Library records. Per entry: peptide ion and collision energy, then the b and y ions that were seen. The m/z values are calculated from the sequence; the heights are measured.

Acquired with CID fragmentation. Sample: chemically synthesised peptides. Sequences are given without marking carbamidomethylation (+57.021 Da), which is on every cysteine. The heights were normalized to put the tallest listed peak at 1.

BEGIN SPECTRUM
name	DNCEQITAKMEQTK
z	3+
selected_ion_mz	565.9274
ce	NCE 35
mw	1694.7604
Ion m/z	abundance	label
230.077	0.082	b2
248.160	0.010	y2
253.134	0.002	y4 2+
318.655	0.006	y5 2+
376.219	0.010	y3
382.702	0.057	y6 2+
390.108	0.066	b3
418.221	0.075	y7 2+
468.745	0.378	y8 2+
505.262	0.025	y4
519.150	0.054	b4
525.287	0.131	y9 2+
530.740	0.026	b9 2+
589.316	0.185	y10 2+
596.260	0.004	b10 2+
636.302	0.061	y5
647.209	0.062	b5
653.837	0.317	y11 2+
660.782	0.013	b11 2+
724.811	0.014	b12 2+
733.853	1.000	y12 2+
760.293	0.057	b6
764.397	0.007	y6
775.335	0.015	b13 2+
790.874	0.010	y13 2+
835.434	0.015	y7
861.341	0.006	b7
932.378	0.009	b8
936.482	0.005	y8
1049.566	0.002	y9
1177.625	0.001	y10
1191.513	0.001	b10
1320.556	0.001	b11
END SPECTRUM

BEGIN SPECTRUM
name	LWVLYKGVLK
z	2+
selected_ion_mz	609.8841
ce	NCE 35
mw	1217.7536
Ion m/z	abundance	label
260.197	0.039	y2
300.171	0.503	b2
354.226	0.012	y6 2+
359.265	0.014	y3
399.239	0.231	b3
402.244	0.003	b6 2+
410.768	0.018	y7 2+
416.287	0.136	y4
460.302	0.301	y8 2+
480.289	0.009	b8 2+
512.323	0.053	b4
536.831	0.018	b9 2+
544.382	0.140	y5
553.342	0.310	y9 2+
675.386	0.065	b5
707.445	0.457	y6
803.481	0.027	b6
820.529	0.678	y7
860.503	0.018	b7
919.598	1.000	y8
959.571	0.099	b8
1072.655	0.139	b9
1105.677	0.028	y9
END SPECTRUM

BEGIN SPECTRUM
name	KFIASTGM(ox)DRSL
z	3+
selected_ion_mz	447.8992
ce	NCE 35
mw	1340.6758
Ion m/z	abundance	label
132.102	0.032	y1
188.121	0.004	y3 2+
195.131	0.004	b3 2+
219.134	0.050	y2
245.635	0.012	y4 2+
274.166	0.008	b5 2+
276.171	0.029	b2
319.152	0.413	y5 2+
324.689	0.034	b6 2+
347.663	0.641	y6 2+
353.200	0.106	b7 2+
375.235	0.105	y3
389.255	0.286	b3
398.187	0.533	y7 2+
426.718	1.000	b8 2+
441.703	0.010	y8 2+
460.292	0.379	b4
477.221	0.387	y9 2+
484.231	0.082	b9 2+
490.262	0.503	y4
533.763	0.053	y10 2+
547.324	0.188	b5
562.282	0.203	b10 2+
605.798	0.441	b11 2+
607.298	0.185	y11 2+
637.297	0.309	y5
648.372	0.229	b6
694.319	0.231	y6
705.393	0.188	b7
795.367	0.022	y7
852.428	0.003	b8
882.399	0.004	y8
953.436	0.002	y9
967.455	0.001	b9
END SPECTRUM

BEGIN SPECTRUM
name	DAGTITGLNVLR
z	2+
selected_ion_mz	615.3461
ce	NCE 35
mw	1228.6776
Ion m/z	abundance	label
175.119	0.025	y1
187.071	0.017	b2
244.093	0.023	b3
288.203	0.081	y2
336.214	0.001	y6 2+
345.140	0.171	b4
387.271	0.059	y3
443.279	0.020	y8 2+
458.225	0.194	b5
493.803	0.024	y9 2+
501.314	0.226	y4
522.314	0.108	y10 2+
557.833	0.021	y11 2+
559.272	0.187	b6
671.420	0.530	y6
729.378	0.126	b8
772.468	1.000	y7
843.421	0.087	b9
885.552	0.403	y8
942.489	0.082	b10
986.599	0.033	y9
1043.621	0.026	y10
1055.573	0.183	b11
END SPECTRUM

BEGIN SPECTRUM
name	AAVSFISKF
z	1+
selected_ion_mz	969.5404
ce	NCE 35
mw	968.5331
Ion m/z	abundance	label
294.181	0.053	y2
329.182	0.134	b4
381.213	0.268	y3
476.250	0.646	b5
494.297	0.337	y4
589.334	1.000	b6
641.366	0.303	y5
676.366	0.567	b7
728.398	0.492	y6
804.461	0.679	b8
827.466	0.240	y7
898.503	0.030	y8
END SPECTRUM

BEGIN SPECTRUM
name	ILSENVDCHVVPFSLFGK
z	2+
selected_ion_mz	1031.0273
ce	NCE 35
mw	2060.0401
Ion m/z	abundance	label
314.207	0.016	b3
351.203	0.031	y3
443.250	0.018	b4
464.287	0.024	y4
497.292	0.019	y9 2+
551.319	0.063	y5
557.293	0.013	b5
584.277	0.018	b10 2+
645.837	0.014	y11 2+
656.361	0.039	b6
682.337	0.013	b12 2+
698.387	0.033	y6
703.350	0.036	y12 2+
771.388	0.074	b7
795.440	1.000	y7
799.388	0.042	b14 2+
809.906	0.060	y14 2+
874.427	0.066	y15 2+
894.508	0.279	y8
917.943	0.122	y16 2+
929.464	0.065	b16 2+
931.419	0.054	b8
974.485	0.057	y17 2+
993.577	0.124	y9
1068.478	0.079	b9
1130.636	0.055	y10
1167.546	0.274	b10
1266.615	0.804	b11
1290.666	0.149	y11
1363.667	0.016	b12
1405.693	0.118	y12
1504.762	0.040	y13
1510.736	0.044	b13
1597.768	0.017	b14
1618.805	0.026	y14
1710.852	0.027	b15
1747.847	0.002	y15
1834.879	0.015	y16
1857.920	0.028	b16
1914.942	0.008	b17
END SPECTRUM

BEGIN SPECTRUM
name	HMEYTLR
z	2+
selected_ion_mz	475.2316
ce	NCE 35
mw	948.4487
Ion m/z	abundance	label
175.119	0.046	y1
269.107	0.450	b2
276.661	0.001	y4 2+
281.110	0.003	b4 2+
288.203	0.011	y2
341.182	0.003	y5 2+
388.176	0.006	b6 2+
389.251	0.039	y3
398.149	0.046	b3
406.702	0.014	y6 2+
552.314	0.204	y4
561.213	0.025	b4
662.260	0.013	b5
681.357	1.000	y5
775.344	0.043	b6
812.397	0.625	y6
END SPECTRUM

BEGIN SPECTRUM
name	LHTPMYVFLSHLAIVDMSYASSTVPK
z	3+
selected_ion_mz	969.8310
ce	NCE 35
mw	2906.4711
Ion m/z	abundance	label
343.234	0.046	y3
345.195	0.002	y7 2+
352.198	0.123	b3
426.727	0.004	y8 2+
444.282	0.019	y4
449.251	0.001	b4
470.243	0.004	y9 2+
495.249	0.003	b8 2+
531.314	0.118	y5
535.763	0.008	y10 2+
580.291	0.010	b5
593.276	0.005	y11 2+
595.307	0.006	b10 2+
618.346	0.124	y6
642.811	0.004	y12 2+
663.837	0.039	b11 2+
689.383	0.174	y7
699.353	0.020	y13 2+
720.379	0.104	b12 2+
734.871	0.018	y14 2+
743.354	0.018	b6
755.897	0.203	b13 2+
791.413	0.005	y15 2+
812.439	0.352	b14 2+
842.423	0.050	b7
852.446	0.593	y8
859.943	0.054	y16 2+
861.974	0.394	b15 2+
903.459	0.070	y17 2+
919.487	0.265	b16 2+
939.478	0.336	y9
960.001	0.018	y18 2+
985.007	0.061	b17 2+
989.491	0.016	b8
1033.535	0.038	y19 2+
1070.519	0.271	y10
1083.069	0.016	y20 2+
1102.575	0.089	b9
1110.055	0.145	b19 2+
1145.574	0.251	b20 2+
1164.601	0.019	y21 2+
1185.546	0.396	y11
1189.090	0.199	b21 2+
1189.607	0.199	b10
1230.121	0.035	y22 2+
1232.606	0.045	b22 2+
1283.129	0.051	b23 2+
1284.614	0.461	y12
1326.666	0.021	b11
1329.171	1.000	y24 2+
1332.664	0.630	b24 2+
1381.190	0.011	b25 2+
1397.698	0.223	y13
1397.701	0.223	y25 2+
1439.750	0.017	b12
1468.735	0.247	y14
1510.787	0.012	b13
1581.819	0.042	y15
1623.872	0.010	b14
1718.878	0.014	y16
1722.940	0.008	b15
1805.910	0.012	y17
1918.994	0.005	y18
1969.007	0.002	b17
END SPECTRUM

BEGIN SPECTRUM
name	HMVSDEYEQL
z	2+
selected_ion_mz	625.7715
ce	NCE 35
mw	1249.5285
Ion m/z	abundance	label
260.160	0.142	y2
269.107	0.015	b2
350.142	0.020	b6 2+
368.175	0.057	b3
389.203	0.046	y3
431.674	0.134	b7 2+
455.207	0.021	b4
496.195	1.000	b8 2+
552.266	0.084	y4
560.224	0.657	b9 2+
570.234	0.009	b5
681.309	0.019	y5
699.277	0.331	b6
796.336	0.015	y6
862.340	0.531	b7
883.368	0.024	y7
991.383	0.429	b8
1119.441	0.118	b9
END SPECTRUM